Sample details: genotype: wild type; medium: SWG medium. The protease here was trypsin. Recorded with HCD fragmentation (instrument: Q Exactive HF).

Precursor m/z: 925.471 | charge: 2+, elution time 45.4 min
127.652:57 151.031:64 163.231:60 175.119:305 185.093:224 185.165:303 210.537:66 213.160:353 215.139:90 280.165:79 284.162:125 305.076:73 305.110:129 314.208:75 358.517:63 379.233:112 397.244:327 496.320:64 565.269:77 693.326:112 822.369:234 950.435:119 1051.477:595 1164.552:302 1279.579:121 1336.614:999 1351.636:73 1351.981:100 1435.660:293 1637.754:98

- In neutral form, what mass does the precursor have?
  It is 1848.927 Da, since (m/z − 1.00728) × 2 gives that value.

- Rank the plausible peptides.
  1. VLTTVGDITQEQFQDR - 99%

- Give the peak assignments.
  175.119,y1
185.165,a2
213.160,b2
215.139,internal LT
314.208,b3
397.244,b4-H2O
496.320,b5-H2O
565.269,y4
693.326,y5
822.369,y6
950.435,y7
1051.477,y8
1164.552,y9
1279.579,y10
1336.614,y11
1435.660,y12
1637.754,y14

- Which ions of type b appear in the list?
  b2 and b3.

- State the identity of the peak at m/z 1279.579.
  At m/z 1279.579 the ion is y10, which denotes the last 10 residues (DITQEQFQDR), charge 1+.

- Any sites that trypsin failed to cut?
  The peptide contains none.